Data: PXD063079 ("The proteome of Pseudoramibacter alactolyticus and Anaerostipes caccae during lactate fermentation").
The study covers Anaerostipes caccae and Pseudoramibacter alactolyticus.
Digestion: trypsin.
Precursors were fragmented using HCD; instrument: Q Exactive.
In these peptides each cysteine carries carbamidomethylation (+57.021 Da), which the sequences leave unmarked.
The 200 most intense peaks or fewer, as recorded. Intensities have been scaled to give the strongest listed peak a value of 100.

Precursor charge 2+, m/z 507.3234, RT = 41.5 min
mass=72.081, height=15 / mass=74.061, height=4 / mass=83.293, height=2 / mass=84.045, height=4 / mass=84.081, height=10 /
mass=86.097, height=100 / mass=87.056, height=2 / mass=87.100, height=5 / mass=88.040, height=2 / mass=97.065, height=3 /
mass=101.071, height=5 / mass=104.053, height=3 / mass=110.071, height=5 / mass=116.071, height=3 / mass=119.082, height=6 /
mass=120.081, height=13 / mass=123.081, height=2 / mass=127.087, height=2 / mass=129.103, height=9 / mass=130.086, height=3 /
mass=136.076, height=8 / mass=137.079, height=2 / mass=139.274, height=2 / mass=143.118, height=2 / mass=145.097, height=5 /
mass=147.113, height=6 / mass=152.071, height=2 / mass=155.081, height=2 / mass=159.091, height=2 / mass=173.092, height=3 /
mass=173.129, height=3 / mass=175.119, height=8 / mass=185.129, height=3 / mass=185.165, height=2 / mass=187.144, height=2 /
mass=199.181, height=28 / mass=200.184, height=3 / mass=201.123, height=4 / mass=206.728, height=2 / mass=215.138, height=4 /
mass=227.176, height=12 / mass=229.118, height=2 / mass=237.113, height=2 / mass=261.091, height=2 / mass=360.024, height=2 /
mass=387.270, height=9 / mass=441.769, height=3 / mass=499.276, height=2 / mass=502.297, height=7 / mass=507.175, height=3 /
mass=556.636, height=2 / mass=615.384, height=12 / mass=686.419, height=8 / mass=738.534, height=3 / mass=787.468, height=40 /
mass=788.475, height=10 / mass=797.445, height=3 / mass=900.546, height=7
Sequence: ILTAIDLVR - 0.99
Modified residues: none; Molecular formula: C46H84N12O13; Calculated monoisotopic mass: 1012.6281 Da; Mass error: +4.1 ppm; Protein's organism: Anaerostipes caccae; Order taken from the database: L7-V8
Peak assignments: y1 175.119, y3 387.270, y4 502.297, y5 615.384, y6 686.419, y7 787.468, y8 900.546, b2 227.176, y8-18^2 441.769, a2 199.181, int. TA-28 145.097, int. TA-18 155.081, int. TA 173.092, int. AI 185.129, int. LT-28 187.144, int. ID-28 201.123, int. LT 215.138, int. ID 229.118, imm V 72.081, imm T 74.061, imm L/I 86.097, imm D 88.040, imm L/I+i 87.100, a2+i 200.184, y7+i 788.475